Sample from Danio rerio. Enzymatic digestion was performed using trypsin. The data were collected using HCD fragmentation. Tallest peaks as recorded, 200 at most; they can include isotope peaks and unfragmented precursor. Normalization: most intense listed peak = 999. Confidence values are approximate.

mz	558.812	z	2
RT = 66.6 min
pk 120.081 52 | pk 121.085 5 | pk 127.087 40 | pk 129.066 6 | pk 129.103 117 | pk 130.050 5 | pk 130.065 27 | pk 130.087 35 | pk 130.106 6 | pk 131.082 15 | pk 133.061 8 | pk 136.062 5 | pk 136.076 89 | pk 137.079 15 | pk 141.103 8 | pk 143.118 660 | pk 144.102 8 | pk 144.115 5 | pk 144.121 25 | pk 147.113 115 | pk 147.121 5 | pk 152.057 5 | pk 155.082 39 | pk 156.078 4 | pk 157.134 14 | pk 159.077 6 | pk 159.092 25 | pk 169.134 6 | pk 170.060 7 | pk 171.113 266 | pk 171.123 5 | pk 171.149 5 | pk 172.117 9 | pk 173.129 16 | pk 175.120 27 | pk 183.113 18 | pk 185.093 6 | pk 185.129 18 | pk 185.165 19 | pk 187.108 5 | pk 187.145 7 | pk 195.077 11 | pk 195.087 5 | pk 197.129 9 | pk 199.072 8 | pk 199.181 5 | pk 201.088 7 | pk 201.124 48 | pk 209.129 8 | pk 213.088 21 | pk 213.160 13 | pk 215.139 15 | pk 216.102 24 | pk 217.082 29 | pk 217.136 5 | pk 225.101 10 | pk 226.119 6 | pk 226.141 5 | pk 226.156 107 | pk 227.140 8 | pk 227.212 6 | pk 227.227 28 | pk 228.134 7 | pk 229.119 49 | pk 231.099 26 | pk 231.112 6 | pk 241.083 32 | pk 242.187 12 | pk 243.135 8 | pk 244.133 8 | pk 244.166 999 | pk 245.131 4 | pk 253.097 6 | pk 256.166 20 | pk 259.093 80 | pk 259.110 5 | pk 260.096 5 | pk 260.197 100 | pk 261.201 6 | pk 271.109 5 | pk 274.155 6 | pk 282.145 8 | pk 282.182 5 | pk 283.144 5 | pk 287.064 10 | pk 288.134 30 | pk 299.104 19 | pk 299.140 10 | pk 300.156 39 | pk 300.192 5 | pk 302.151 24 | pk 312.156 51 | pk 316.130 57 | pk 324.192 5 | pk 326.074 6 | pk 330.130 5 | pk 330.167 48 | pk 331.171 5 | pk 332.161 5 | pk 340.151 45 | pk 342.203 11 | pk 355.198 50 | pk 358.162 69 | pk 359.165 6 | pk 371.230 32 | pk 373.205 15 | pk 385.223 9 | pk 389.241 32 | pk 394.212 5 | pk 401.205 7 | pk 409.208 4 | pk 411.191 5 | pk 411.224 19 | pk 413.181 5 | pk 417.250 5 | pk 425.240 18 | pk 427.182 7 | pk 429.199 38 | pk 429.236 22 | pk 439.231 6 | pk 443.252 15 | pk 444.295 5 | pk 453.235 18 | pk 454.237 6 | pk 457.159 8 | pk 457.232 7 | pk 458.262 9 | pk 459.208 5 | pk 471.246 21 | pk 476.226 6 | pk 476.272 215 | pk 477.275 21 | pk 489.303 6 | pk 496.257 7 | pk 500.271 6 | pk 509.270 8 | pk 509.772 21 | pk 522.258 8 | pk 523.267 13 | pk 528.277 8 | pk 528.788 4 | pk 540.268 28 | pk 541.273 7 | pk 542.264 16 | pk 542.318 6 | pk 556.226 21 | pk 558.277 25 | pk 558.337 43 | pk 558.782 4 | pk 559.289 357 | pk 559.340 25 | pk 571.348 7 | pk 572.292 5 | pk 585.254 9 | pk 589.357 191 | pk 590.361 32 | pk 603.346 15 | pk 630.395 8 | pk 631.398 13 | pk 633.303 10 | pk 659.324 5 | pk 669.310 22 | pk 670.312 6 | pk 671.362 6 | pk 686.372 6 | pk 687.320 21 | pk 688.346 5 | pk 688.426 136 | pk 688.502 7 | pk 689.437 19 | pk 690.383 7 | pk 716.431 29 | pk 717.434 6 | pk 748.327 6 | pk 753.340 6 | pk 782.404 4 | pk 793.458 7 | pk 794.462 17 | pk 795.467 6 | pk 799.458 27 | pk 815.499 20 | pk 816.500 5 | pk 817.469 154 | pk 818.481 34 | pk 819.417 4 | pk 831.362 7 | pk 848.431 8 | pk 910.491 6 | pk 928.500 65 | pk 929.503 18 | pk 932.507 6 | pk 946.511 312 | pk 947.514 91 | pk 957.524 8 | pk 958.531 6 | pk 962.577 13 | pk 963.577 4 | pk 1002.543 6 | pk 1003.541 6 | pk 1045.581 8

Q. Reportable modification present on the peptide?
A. The answer is no.

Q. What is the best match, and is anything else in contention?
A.
1. AVEEVISELK | 99%

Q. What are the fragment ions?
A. 129.103 is y1-H2O+; 130.087 is y1-NH3+; 143.118 is a2+; 144.121 is a2+ isotope; 147.113 is y1+; 171.113 is b2+; 172.117 is b2+ isotope; 173.129 is int. IS-CO; 183.113 is int. IS-H2O; 185.165 is int. VI-CO; 199.072 is int. SE-H2O; 201.124 is int. IS; 213.160 is int. VI; 215.139 is int. EL-CO; 217.082 is int. SE; 229.119 is int. VE; 231.099 is int. EE-CO; 241.083 is int. EE-H2O; 242.187 is y2-H2O+; 243.135 is int. EL; 259.093 is int. EE; 260.096 is int. EE isotope; 260.197 is y2+; 261.201 is y2+ isotope; 282.145 is b3-H2O+; 282.182 is int. VIS-H2O; 300.156 is b3+; 300.192 is int. VIS; 312.156 is int. ISE-H2O; 324.192 is int. EVI-H2O; 330.167 is int. ISE; 331.171 is int. ISE isotope; 340.151 is int. VEE-H2O; 342.203 is int. EVI; 358.162 is int. VEE; 359.165 is int. VEE isotope; 371.230 is y3-H2O+; 389.241 is y3+; 401.205 is a4+; 411.191 is b4-H2O+; 429.199 is b4+; 429.236 is int. EVIS; 443.252 is int. ISEL; 457.232 is int. VEEV; 458.262 is y4-H2O+; 471.246 is int. EEVI; 476.272 is y4+; 477.275 is y4+ isotope; 571.348 is y5-H2O+; 589.357 is y5+; 590.361 is y5+ isotope; 688.426 is y6+; 799.458 is y7-H2O+; 817.469 is y7+; 928.500 is y8-H2O+; 929.503 is y8-H2O+ isotope; 946.511 is y8+; 947.514 is y8+ isotope; 1045.581 is y9+

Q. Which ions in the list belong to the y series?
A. y1, y2, y3, y4, y5, y6, y7, y8 and y9.

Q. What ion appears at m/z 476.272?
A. For m/z 476.272, the assignment is y4+: the last 4 residues (SELK), charge 1+.

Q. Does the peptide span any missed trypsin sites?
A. None.

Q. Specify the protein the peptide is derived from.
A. 60 kDa heat shock protein, mitochondrial (hspd1, Q803B0), residues 147 to 156.